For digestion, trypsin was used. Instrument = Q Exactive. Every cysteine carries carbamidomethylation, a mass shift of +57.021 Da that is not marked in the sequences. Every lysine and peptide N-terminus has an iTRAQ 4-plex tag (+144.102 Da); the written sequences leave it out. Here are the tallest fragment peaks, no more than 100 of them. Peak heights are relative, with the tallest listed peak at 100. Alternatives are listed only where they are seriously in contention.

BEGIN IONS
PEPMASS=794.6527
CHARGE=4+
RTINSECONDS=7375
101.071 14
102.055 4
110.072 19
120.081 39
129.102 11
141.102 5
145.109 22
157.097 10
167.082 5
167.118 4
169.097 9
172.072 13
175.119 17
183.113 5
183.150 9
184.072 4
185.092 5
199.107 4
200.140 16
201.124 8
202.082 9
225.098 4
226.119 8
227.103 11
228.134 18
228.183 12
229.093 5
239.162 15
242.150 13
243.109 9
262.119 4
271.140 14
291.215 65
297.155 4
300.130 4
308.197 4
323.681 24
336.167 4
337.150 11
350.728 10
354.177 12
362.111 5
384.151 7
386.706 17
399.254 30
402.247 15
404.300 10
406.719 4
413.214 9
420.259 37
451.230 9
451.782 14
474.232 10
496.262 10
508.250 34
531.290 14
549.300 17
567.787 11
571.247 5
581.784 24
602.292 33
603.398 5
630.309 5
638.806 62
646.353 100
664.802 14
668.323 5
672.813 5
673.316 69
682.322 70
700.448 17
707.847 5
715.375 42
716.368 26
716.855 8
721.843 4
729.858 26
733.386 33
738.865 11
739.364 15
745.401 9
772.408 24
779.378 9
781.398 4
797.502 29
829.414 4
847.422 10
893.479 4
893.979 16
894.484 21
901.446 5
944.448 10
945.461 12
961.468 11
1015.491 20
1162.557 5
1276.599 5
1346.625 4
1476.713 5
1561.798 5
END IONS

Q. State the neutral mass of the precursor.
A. 3174.582 Da; that is (m/z − 1.00728) times 4.

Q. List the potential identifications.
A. VRQEDENFNSLLQNGVNLNNSPEEK [0.99]

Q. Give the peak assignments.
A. 646.35 y4, 682.32 b10^2+, 673.32 b10-H2O^2+, 291.22 y1, 638.81 b9^2+, 715.38 y5-H2O, 120.08 Imm-F, 420.26 y2, 508.25 b7^2+, 733.39 y5, 716.37 y5-NH3, 323.68 y4^2+, 772.41 b5, 581.78 b8^2+, 145.11 tag ion, 1015.49 b7, 228.13 internal NL, 386.71 b5^2+, 549.30 y3, 200.14 internal NL-CO, 739.36 b11^2+ isotope, 402.25 y2-H2O, 531.29 y3-H2O, 271.14 internal NGV, 101.07 Imm-Q, 242.15 internal LQ, 172.07 internal NG, 738.87 b11^2+, 129.10 internal GV-CO, 961.47 y7, 227.10 internal PE, 944.45 y7-NH3, 847.42 y6, 157.10 internal GV, 243.11 internal QN, 413.21 internal LQNG, 202.08 internal NS, 451.23 b6^2+, 201.12 internal SL, 183.11 internal SL-H2O, 185.09 internal SP, 1276.60 b9, 229.09 internal NN, 901.45 b6, 167.08 internal SP-H2O, 1162.56 b8, 1476.71 b11, 184.07 internal NS-H2O, 1346.63 b10-NH3, 300.13 internal QNG, 829.41 y6-H2O, 262.12 internal NF, 199.11 internal PE-CO, 102.06 Imm-E

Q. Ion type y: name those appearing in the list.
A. y1, y2, y3, y4, y5, y6 and y7.

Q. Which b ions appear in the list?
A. b5, b6, b7, b8, b9, b10 and b11.

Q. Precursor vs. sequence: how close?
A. The error is +1.0 ppm relative to the theoretical m/z of 794.6519.

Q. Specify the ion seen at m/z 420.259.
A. m/z: 420.259 | Ion: y2 | Description: the last 2 residues (EK), charge 1+